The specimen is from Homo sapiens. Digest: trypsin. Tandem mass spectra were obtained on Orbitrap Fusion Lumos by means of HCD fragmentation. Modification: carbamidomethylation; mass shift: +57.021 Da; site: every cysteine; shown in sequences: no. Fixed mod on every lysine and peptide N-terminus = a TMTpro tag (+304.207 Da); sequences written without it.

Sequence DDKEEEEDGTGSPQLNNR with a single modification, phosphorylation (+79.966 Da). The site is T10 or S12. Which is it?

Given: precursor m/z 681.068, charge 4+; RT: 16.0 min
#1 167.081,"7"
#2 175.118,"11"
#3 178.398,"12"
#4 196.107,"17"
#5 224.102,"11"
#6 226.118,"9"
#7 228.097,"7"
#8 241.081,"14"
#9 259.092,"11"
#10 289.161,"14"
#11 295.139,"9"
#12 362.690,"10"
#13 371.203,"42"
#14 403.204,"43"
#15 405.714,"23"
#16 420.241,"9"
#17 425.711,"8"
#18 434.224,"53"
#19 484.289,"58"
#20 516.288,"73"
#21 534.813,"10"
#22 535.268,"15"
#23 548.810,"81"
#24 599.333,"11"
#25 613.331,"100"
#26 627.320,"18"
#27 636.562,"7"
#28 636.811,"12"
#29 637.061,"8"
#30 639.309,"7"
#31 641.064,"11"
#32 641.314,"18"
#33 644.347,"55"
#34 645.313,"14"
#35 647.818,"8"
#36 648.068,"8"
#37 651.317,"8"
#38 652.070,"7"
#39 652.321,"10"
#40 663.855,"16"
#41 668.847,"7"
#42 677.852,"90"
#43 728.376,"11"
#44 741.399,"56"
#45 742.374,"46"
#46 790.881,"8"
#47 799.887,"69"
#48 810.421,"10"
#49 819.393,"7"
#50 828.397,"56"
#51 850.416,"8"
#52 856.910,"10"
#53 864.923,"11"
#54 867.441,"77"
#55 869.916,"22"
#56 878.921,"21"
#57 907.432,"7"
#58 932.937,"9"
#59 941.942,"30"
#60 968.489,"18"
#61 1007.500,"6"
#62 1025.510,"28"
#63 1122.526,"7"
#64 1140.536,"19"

Fits S12, not T10: b10^2 at 878.921 and b11^2 at 907.432. The site of modification is S12; the peptide is DDKEEEEDGTGS(ph)PQLNNR.

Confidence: firm
Annotated peaks: 175.118 y1; 226.118 internal PQ; 241.081 internal EE-18; 259.092 internal EE; 289.161 y2; 362.690 y6-17^2; 371.203 y6^2; 403.204 y3; 405.714 y7-98^2; 420.241 b1; 434.224 y8-98^2; 484.289 b3^2; 516.288 y4; 535.268 b2; 548.810 b4^2; 613.331 b5^2; 627.320 y5-17; 644.347 y5; 668.847 b6-18^2; 677.852 b6^2; 741.399 y6; 742.374 b7^2; 790.881 b8-18^2; 799.887 b8^2; 810.421 y7-98; 819.393 b9-18^2; 828.397 b9^2; 867.441 y8-98; 869.916 b10-18^2; 878.921 b10^2; 907.432 b11^2; 941.942 b12-98^2; 968.489 y9-98; 1025.510 y10-98; 1140.536 y11-98